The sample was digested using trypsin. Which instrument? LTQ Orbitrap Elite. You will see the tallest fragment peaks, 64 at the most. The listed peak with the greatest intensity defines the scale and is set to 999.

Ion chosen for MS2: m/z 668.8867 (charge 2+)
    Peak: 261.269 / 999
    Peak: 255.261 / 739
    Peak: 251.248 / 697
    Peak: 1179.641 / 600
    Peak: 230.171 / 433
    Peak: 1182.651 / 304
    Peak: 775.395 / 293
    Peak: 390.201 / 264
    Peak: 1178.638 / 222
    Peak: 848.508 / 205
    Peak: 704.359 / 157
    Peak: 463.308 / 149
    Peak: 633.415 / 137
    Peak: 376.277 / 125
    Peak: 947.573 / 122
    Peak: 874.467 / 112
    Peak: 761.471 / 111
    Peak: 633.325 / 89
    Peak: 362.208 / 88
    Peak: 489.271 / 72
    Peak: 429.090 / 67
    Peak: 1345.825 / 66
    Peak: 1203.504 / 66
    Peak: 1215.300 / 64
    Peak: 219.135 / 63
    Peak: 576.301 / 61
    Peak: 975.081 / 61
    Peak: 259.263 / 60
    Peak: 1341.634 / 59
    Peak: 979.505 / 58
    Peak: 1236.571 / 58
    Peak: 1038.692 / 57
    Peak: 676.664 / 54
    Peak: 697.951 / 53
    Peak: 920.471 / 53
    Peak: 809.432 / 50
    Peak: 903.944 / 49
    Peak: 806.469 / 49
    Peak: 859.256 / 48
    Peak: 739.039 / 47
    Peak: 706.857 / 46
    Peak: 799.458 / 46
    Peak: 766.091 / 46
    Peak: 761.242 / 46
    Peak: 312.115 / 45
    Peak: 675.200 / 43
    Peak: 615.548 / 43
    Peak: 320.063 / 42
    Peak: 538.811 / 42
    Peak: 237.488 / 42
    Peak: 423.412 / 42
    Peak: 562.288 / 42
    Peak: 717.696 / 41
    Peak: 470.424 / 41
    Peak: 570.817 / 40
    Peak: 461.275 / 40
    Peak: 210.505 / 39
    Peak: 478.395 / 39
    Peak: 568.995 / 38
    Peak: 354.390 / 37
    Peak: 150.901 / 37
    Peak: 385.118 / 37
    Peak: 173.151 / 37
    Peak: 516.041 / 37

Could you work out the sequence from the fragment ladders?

Precursor m/z 668.8867 at 2+ works out to 1335.759 Da neutral mass.

y ladder from the C-terminus, baseline water + proton = 19.018:
y1 376.277: +357.259 = K(+229.16)
y2 463.308: +87.031 = S
y4 633.415: +170.107 = a gap (could be A + V, or G + L/I, in either order)
y? 761.471: +128.056 = a gap (could be Q, or A + G, in either order)
y? 848.508: +87.037 = S
y? 947.573: +99.065 = V
Step from the last y ion to MH+: 389.19 = C(+57.02) with the terminal +229.16

b series (read from the N-terminus; start 1.007, a proton):
b1 390.201: +389.194 = C(+57.02) with the terminal +229.16
b2 489.271: +99.070 = V
b3 576.301: +87.030 = S
b4 633.325: +57.024 = G
b5 704.359: +71.034 = A
b6 775.395: +71.036 = A
b7 874.467: +99.072 = V
From the end of the b ladder to the whole peptide (MH+, less water): 444.29 = a gap (could be K(+229.16) + S, in either order)

It matches [+229.1629]-C[+57.0215]VSGAAVSK[+229.1629], which is 1335.759 Da by calculation.

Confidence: 99%
Fragment annotation:
* 230.17 = whole tag
* 775.40 = b6
* 390.20 = b1
* 848.51 = y7
* 704.36 = b5
* 463.31 = y2
* 633.42 = y4
* 376.28 = y1
* 947.57 = y8
* 874.47 = b7
* 761.47 = y6
* 633.33 = b4
* 362.21 = a1
* 489.27 = b2
* 576.30 = b3
* 461.28 = a2